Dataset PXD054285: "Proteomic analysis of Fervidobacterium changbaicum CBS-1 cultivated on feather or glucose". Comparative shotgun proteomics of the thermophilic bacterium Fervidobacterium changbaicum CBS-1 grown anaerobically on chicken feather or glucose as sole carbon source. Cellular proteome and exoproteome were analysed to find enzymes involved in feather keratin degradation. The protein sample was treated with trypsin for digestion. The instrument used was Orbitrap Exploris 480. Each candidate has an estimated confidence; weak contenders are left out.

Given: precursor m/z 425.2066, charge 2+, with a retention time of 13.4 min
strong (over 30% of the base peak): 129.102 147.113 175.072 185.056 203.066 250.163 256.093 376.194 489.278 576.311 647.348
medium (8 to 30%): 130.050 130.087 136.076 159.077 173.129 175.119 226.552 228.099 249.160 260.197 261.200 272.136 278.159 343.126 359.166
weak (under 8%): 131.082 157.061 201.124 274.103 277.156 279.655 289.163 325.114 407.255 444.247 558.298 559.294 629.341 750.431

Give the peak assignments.
y1 = 175.12 | y2 = 289.16 | y3 = 376.19 | y4 = 489.28 | y5 = 576.31 | y6 = 647.35 | b2 = 203.07 | b3 = 274.10 | y2-NH3 = 272.14 | y3-NH3 = 359.17 | y5-H2O = 558.30 | y5-H2O^2 = 279.66 | y6-H2O = 629.34 | b2-H2O = 185.06 | b3-H2O = 256.09 | b4-H2O = 343.13 | a2 = 175.07 | int. SA-CO = 131.08 | int. SA = 159.08 | int. SI-CO = 173.13 | int. SI = 201.12

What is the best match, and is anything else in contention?
DSASISNR (99%)

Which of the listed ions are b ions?
b2 and b3.

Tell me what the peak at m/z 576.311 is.
Ion: y5. m/z: 576.311. Corresponds to the last 5 residues (SISNR), charge 1+.